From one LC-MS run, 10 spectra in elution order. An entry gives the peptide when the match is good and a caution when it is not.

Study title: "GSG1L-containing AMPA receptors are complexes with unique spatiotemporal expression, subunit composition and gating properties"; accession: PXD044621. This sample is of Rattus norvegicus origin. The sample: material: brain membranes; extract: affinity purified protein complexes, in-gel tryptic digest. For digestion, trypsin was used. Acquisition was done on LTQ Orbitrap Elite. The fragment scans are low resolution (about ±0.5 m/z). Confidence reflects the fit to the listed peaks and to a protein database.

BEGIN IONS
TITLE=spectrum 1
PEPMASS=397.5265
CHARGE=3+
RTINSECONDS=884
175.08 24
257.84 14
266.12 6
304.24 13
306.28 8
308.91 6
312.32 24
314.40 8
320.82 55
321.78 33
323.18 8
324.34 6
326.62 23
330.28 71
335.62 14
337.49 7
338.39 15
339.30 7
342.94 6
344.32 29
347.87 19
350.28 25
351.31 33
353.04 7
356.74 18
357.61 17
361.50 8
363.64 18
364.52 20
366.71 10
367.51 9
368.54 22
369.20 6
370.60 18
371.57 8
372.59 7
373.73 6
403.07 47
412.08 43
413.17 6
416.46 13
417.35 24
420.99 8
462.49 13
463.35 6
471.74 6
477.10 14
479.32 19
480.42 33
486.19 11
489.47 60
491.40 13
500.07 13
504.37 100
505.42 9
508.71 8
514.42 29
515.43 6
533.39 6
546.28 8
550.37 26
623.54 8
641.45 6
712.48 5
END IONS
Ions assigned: y4 504.37 | y8^2 489.47 | b3 351.31 | b6^2 344.32 | b5 550.37 | y1 175.08 | y3 417.35 | b4 479.32 | y6^2 356.74 | y2 304.24 | y4 13C 505.42 | a3 323.18 | y7^2 420.99 | y5 641.45 | y6 712.48
Rank 1: (fo)-GQHQAHSLER (0.85) or other (0.15)
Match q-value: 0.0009; Stretches of unproven order: G1-Q2

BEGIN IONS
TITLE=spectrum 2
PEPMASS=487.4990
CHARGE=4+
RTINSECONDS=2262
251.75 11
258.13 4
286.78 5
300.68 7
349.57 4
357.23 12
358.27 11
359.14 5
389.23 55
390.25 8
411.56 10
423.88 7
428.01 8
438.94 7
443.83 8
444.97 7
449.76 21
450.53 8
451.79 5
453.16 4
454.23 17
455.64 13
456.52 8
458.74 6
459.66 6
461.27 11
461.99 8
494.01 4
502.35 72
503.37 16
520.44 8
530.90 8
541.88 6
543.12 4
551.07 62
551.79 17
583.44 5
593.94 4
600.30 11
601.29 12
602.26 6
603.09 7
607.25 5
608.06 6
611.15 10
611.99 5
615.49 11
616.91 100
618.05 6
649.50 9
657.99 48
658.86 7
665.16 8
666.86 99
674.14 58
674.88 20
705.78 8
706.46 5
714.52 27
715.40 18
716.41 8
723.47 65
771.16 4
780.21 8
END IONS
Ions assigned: y10^2 616.91 | b11^2 666.86 | y4 502.35 | b12^2 723.47 | y9^2 551.07 | y11^2 674.14 | y3 389.23 | b11-H2O^2 657.99 | b12-H2O^2 714.52 | b4-NH3 454.23 | y4 13C 503.37 | b3 357.23 | b5 600.30 | y5 615.49 | y4^2 251.75 | y3 13C 390.25 | y8^2 494.01 | y2-H2O 258.13
Rank 1: KVENEDMN(deam)KDQILLEK (0.70) or KVENEDMNKDQ(deam)ILLEK (0.30)
Same sequence; the site is what is uncertain.

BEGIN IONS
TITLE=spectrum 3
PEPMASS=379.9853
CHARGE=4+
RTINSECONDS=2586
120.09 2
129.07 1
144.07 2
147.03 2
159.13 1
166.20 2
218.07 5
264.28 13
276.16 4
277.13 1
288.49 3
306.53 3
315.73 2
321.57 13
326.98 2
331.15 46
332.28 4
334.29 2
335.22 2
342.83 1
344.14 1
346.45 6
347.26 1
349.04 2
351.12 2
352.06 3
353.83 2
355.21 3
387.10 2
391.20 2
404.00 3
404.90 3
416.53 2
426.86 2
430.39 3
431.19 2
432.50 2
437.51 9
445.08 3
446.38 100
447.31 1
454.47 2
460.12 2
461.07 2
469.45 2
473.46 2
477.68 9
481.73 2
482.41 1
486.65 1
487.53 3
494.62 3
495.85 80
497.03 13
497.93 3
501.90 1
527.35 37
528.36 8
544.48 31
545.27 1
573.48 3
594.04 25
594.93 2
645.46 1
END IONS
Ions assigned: b8^2 446.38 | b9^2 495.85 | y3 331.15 | y5 527.35 | b10^2 544.48 | b11^2 594.04 | y5^2 264.28 | b8-H2O^2 or b4 437.51 | y5 13C 528.36 | y2 218.07 | y4 430.39
Rank 1: AIHN(deam)KVNIVPVIAK (0.45) or AIHNKVN(deam)IVPVIAK (0.45)
Same sequence; the site is what is uncertain.

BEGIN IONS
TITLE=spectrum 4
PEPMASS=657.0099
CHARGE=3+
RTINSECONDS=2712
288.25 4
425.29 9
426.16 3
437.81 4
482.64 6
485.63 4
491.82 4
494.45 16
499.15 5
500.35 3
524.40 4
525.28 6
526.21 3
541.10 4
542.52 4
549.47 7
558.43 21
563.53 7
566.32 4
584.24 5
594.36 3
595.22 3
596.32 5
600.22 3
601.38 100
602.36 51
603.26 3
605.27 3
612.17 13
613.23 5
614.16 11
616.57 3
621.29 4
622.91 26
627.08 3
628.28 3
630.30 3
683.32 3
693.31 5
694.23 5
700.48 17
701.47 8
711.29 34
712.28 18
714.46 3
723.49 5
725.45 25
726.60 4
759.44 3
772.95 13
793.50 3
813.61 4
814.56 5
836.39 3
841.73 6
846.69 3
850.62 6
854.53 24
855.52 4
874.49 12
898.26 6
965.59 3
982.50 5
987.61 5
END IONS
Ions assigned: none made
Rank 1: no confident match

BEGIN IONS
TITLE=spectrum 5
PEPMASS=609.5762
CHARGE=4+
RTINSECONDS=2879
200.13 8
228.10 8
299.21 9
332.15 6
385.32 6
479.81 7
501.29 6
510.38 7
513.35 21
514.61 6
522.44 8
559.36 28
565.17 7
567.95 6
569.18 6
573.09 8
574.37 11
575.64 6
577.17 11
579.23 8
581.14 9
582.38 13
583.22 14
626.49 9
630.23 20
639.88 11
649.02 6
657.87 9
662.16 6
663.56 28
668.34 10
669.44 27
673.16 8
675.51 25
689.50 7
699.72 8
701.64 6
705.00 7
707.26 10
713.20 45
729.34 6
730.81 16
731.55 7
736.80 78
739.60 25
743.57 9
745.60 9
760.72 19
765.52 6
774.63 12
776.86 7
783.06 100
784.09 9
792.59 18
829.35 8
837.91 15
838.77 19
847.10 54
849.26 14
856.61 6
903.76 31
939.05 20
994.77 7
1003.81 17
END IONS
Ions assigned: y14^2 783.06 | y20^3 736.80 | y15^2 847.10 | y19^3 713.20 | y16^2 903.76 | b5 559.36 | y18^3 669.44 | y12^2 675.51 | y13^2 739.60 | y4 513.35 | y17^2 939.05 | b6 630.23 | y21^3 760.72 | y18^2 1003.81 | y11^2 639.88 | b7 743.57 | b3 299.21 | b2 228.10 | a2 200.13 | b11^2 579.23 | y7 856.61 | y6^2 385.32
Rank 1: K(fo)AAMEALQSQALHATSQQPLRK (0.40) or (fo)-KAAMEALQSQALHATSQQPLRK (0.30) or other (0.30)
Same sequence; the site is what is uncertain.

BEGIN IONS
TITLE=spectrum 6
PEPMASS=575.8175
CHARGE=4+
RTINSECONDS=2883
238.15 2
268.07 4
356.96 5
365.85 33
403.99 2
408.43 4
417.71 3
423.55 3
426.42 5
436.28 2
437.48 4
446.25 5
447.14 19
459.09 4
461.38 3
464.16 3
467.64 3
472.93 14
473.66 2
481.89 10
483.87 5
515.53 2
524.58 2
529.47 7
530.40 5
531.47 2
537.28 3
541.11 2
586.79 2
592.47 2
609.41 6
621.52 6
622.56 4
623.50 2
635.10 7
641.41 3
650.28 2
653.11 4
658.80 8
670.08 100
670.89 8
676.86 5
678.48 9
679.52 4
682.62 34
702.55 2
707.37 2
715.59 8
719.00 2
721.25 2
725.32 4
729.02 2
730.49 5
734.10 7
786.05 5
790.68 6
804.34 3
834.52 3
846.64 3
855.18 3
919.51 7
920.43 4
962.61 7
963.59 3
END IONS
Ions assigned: y12^2 670.08 | y19^3 682.62 | y6^2 365.85 | y12^3 or b13-H2O^3 447.14 | y8^2 or b9-H2O^2 472.93 | b9^2 481.89 | y18^3 658.80 | y13^2 734.10 | b9 962.61 | y14^2 790.68 | y11^2 621.52 | y6 730.49 | y4 446.25 | b8 834.52 | y15^2 855.18 | b9 13C 963.59 | b6 592.47
Rank 1: (fo)-KVAAGHELQPLAIVDQRPSSR (0.85) or other (0.15)
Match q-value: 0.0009; Taxon: Rattus norvegicus; Stretches of unproven order: K1-V2, A4-H6, L11-D15, Q16-R17, P18-R21

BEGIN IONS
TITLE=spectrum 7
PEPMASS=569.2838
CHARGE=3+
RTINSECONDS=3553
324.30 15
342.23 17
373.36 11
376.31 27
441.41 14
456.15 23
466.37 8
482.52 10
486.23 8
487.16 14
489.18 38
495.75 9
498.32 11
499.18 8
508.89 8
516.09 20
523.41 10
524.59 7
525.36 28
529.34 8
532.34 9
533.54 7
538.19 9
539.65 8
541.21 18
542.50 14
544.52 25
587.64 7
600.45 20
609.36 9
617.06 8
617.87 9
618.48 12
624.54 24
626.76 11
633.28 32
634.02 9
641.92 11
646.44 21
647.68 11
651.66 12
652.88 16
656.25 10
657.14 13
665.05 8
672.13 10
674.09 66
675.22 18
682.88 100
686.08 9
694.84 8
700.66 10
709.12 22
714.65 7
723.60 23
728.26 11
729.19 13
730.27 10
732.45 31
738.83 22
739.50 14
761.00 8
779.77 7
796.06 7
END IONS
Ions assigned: y13^2 682.88 | y13-H2O^2 674.09 | y4 489.18 | y12^2 633.28 | y7 732.45 | y10^2 525.36 | y3 376.31 | b3 342.23 | b4 441.41 | b12^2 609.36
Rank 1: (fo)-LTVVDTPGYGDAINSR (0.30) or LT(fo)VVDTPGYGDAINSR (0.05) or other (0.65)
Same sequence; the site is what is uncertain.

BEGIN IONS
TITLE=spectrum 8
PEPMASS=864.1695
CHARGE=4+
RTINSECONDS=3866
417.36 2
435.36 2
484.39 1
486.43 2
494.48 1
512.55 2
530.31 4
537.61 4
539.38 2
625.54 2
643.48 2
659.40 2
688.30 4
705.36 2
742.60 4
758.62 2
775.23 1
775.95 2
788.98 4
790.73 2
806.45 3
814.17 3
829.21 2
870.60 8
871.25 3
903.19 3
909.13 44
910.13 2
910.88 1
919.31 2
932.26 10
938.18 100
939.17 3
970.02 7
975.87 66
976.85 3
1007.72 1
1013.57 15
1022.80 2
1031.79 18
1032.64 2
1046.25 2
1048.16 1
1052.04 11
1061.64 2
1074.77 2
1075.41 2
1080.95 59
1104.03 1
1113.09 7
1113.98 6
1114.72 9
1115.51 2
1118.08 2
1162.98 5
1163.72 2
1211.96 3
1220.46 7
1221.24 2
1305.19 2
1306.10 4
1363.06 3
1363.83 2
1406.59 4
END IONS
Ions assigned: b17^2 938.18 | y25^3 975.87 | y28^3 1080.95 | y23^3 909.13 | y17^2 1031.79 | y26^3 1013.57 | y24-NH3^3 or y24-H2O^3 932.26 | y22^3 870.60 | y18^2 1113.09 | b5 530.31 | b4 417.36 | y11^2 659.40 | b6 643.48
Rank 1: ITSDLLSN(deam)GIDVYPQKEFDEDAEDRLVNEK (0.40) or ITSDLLSNGIDVYPQKEFDEDAEDRLVN(deam)EK (0.20) or other (0.40)
Same sequence; the site is what is uncertain.

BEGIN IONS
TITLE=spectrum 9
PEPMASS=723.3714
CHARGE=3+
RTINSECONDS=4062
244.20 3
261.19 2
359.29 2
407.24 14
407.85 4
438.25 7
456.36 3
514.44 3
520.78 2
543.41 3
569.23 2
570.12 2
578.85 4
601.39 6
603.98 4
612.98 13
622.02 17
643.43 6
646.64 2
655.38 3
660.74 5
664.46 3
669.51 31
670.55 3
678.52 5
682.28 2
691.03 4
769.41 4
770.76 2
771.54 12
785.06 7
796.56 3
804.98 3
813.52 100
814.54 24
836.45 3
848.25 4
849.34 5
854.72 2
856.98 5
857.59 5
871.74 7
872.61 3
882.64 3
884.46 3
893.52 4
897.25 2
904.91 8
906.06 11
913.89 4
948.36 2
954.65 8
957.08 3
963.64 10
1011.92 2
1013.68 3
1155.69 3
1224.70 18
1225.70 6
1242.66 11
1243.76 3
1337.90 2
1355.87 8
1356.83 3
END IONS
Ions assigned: y7 813.52 | b13-H2O^2 669.51 | y7 13C 814.54 | b12-H2O 1224.70 | b12^2 622.02 | y7^2 407.24 | b12-H2O^2 612.98 | b12 1242.66 | b18^2 954.65 | b13 1355.87 | b12-H2O 13C 1225.70 | y5 601.39 | y16^2 856.98 | b13^2 678.52 | b9 893.52 | y2-NH3 244.20 | b13 13C 1356.83 | b11 1155.69 | y7-NH3 796.56 | b5 543.41 | b12 13C 1243.76 | b8 836.45 | y18^2 957.08 | y2 261.19
Rank 1: (fo)-NLSLSGHVGFDSLPDQLVNK (0.85) or other (0.15)
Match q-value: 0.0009; Taxon: Rattus norvegicus; Stretches of unproven order: N1-L2, S3-L4, G6-V8, F10-D11, P14-D15, Q16-V18, N19-K20

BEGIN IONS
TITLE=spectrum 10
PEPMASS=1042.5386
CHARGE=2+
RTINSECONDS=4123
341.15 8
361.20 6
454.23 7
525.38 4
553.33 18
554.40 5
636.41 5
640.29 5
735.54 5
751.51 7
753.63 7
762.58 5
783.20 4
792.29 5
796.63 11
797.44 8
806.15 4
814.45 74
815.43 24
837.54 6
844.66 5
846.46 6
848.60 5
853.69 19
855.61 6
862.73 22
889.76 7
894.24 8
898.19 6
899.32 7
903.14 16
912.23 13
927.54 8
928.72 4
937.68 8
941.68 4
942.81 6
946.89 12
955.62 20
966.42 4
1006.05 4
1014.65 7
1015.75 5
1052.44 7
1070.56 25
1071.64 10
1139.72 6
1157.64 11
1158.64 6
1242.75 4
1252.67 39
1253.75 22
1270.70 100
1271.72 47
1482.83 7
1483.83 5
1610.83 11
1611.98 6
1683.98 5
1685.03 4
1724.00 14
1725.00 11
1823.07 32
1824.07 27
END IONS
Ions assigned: b13 1270.70 | y7 814.45 | b13 13C 1271.72 | b13-H2O 1252.67 | b18 1823.07 | b18 13C 1824.07 | b11 1070.56 | y7 13C 815.43 | b17^2 862.73 | b13-H2O 13C 1253.75 | b10 955.62 | b17-H2O^2 853.69 | b18-H2O^2 903.14 | b17 1724.00 | b18^2 912.23 | b17 13C 1725.00 | b16 1610.83 | b12 1157.64 | b11 13C 1071.64 | y8 927.54 | b10-H2O 937.68 | y9 1014.65 | b11-H2O 1052.44 | b8 751.51 | b15 1482.83 | b12 13C 1158.64 | y3 361.20 | b12-H2O 1139.72 | b16 13C 1611.98 | y16 1683.98 | b15 13C 1483.83 | y9 13C 1015.75 | a13 1242.75 | y16 13C 1685.03 | y8 13C 928.72
Rank 1: SLSLGGHVGFDSLPDQLVSK(fo) (0.55) or SLSLGGHVGFDSLPDQLVS(fo)K (0.35)
Same sequence; the site is what is uncertain.
Taxon: Rattus norvegicus